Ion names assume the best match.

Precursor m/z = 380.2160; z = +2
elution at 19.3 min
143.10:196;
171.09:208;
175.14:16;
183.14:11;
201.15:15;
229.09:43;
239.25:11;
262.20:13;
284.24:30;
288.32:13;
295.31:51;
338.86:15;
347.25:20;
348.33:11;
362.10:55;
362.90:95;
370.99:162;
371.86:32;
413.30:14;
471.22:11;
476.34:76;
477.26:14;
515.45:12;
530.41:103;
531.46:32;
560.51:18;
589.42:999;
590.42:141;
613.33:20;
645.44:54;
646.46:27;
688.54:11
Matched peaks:
- 143.10: a2
- 171.09: b2
- 284.24: b3
- 295.31: y5^2+
- 347.25: y3
- 370.99: parent-H2O^2+
- 413.30: b4
- 476.34: y4
- 477.26: y4 iso1
- 589.42: y5
- 590.42: y5 iso1
- 613.33: b6
Best candidate: AVLEAEK (50%); AVIEAEK (50%)
Leucine and isoleucine cannot be told apart here.

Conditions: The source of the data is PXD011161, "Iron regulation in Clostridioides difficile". Species: Clostridioides difficile 050-P50-2011. The study examines how Clostridioides difficile adapts to iron limitation and what role the ferric uptake regulator Fur plays, using transcriptomics, proteomics and metabolomics. Wild type and a fur mutant were grown in minimal medium with low (0.2 µM) or high (15 µM) iron and harvested in exponential phase. Sample conditions: material: cells (cytoplasmic proteome); genotype: wild type; treatment: high iron; dose: 15 µM iron; time: exponential growth phase; medium: Clostridium difficile minimal medium (CDMM). The digestion used trypsin. Recorded with CID fragmentation (instrument: LTQ Orbitrap Elite). Fragment m/z values are accurate only to about 0.5.